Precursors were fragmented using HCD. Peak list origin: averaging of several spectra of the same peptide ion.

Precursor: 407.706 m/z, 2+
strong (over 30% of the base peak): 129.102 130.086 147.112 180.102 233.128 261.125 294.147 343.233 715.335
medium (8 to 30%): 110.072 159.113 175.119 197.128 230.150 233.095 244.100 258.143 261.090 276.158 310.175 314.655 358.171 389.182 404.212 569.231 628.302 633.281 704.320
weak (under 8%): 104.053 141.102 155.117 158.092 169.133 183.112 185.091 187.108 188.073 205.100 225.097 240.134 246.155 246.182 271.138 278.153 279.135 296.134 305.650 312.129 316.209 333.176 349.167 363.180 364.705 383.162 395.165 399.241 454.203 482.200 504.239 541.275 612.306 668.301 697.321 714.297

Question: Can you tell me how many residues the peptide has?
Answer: Residues: 8.

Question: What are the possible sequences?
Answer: VSSHAADK
Probability correct: 0.99

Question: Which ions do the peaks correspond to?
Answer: 110.072 Imm-H; 129.102 y1-H2O; 130.086 y1-NH3; 147.112 y1; 159.113 a2; 187.108 b2; 271.138 y5(2+); 296.134 int SHA; 305.650 y6-H2O(2+); 312.129 int SSH; 314.655 y6(2+); 333.176 y3; 349.167 y7-H2O(2+); 358.171 y7(2+); 383.162 int SSHA; 395.165 int HAAD; 404.212 y4; 541.275 y5; 628.302 y6; 668.301 b7; 697.321 y7-H2O; 715.335 y7